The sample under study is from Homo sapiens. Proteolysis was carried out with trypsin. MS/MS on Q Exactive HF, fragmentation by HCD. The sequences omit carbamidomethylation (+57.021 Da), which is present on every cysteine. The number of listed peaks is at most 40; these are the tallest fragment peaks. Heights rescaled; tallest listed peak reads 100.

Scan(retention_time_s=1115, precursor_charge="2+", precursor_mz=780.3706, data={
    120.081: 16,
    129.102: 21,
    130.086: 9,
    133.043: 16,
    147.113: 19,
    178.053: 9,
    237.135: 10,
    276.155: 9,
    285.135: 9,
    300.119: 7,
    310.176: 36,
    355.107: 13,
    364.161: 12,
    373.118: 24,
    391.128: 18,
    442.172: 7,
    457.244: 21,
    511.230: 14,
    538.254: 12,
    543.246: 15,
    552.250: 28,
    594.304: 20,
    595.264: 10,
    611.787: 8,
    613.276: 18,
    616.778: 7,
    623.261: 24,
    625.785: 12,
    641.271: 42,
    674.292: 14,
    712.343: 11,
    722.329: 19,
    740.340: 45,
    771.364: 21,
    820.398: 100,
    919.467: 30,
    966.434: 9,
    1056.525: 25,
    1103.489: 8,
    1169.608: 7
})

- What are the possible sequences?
  1. ETCLHVPEHFYK (high, 99%)

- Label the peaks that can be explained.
  120.081 is immonium F | 129.102 is y(1)-H2O+ | 130.086 is y(1)-NH3+ | 133.043 is immonium C(cam) | 147.113 is y(1)+ | 237.135 is internal-HV | 285.135 is internal-HF | 310.176 is y(2)+ | 364.161 is internal-PEH | 373.118 is b(3)-H2O+ | 391.128 is b(3)+ | 457.244 is y(3)+ | 511.230 is internal-PEHF | 543.246 is b(9)-H2O++ | 552.250 is b(9)++ | 594.304 is y(4)+ | 613.276 is a(5)+ | 616.778 is b(10)-H2O++ | 623.261 is b(5)-H2O+ | 625.785 is b(10)++ | 641.271 is b(5)+ | 674.292 is internal-PEHFY | 712.343 is a(6)+ | 722.329 is b(6)-H2O+ | 740.340 is b(6)+ | 771.364 is p-H2O++ | 820.398 is y(6)+ | 919.467 is y(7)+ | 966.434 is b(8)+ | 1056.525 is y(8)+ | 1103.489 is b(9)+ | 1169.608 is y(9)+

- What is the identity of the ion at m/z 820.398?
  m/z 820.398 corresponds to y(6)+, i.e. the last 6 residues (PEHFYK), charge 1+.

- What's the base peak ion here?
  m/z 820.398, ion y(6)+, the last 6 residues (PEHFYK), charge 1+.

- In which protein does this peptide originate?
  NACHT, LRR and PYD domains-containing protein 9 (NLRP9, Q7RTR0), residues 114 to 125.

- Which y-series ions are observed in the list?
  y1, y2, y3, y4, y6, y7, y8 and y9.